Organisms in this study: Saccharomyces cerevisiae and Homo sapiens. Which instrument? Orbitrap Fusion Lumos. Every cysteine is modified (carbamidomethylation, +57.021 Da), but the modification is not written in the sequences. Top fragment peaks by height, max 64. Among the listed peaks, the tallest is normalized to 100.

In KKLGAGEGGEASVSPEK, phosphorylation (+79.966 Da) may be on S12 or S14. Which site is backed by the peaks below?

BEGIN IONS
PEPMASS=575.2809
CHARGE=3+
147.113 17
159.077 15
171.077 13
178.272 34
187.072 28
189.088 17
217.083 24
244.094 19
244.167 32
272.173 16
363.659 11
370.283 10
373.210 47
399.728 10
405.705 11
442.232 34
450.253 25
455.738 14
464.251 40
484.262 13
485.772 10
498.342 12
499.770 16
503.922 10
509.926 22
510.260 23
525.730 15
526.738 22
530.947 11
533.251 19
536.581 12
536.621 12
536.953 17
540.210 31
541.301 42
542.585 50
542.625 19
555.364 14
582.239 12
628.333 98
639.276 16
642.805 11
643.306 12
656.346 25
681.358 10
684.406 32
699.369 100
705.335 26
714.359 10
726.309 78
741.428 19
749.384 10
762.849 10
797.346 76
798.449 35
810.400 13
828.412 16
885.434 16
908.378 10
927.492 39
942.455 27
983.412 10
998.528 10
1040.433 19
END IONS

On the basis of y(4) at 540.210 and y(5) at 639.276, the site that fits is S14, not S12. Localized to S14: KKLGAGEGGEASVS[Phospho]PEK.

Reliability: high, 99%
Ion assignments: y(1) at 147.11; internal AS at 159.08; internal GE at 187.07; internal GEG at 244.09; y(6)++ at 363.66; b(3) at 370.28; y(3) at 373.21; b(9)++ at 399.73; y(4)-H3PO4 at 442.23; b(10)-NH3++ at 455.74; b(10)++ at 464.25; b(5) at 498.34; b(11)++ at 499.77; y(4) at 540.21; y(5)-H3PO4 at 541.30; precursor-H3PO4+++ at 542.63; b(6) at 555.36; y(6)-H3PO4 at 628.33; y(5) at 639.28; b(7) at 684.41; y(7)-H3PO4 at 699.37; y(6) at 726.31; b(8) at 741.43; y(16)-H3PO4++ at 749.38; y(7) at 797.35; b(9) at 798.45; y(8)-H3PO4 at 828.41; y(9)-H3PO4 at 885.43; y(8)-H2O at 908.38; b(10) at 927.49; y(10)-H3PO4 at 942.46; y(9) at 983.41; b(11) at 998.53; y(10) at 1040.43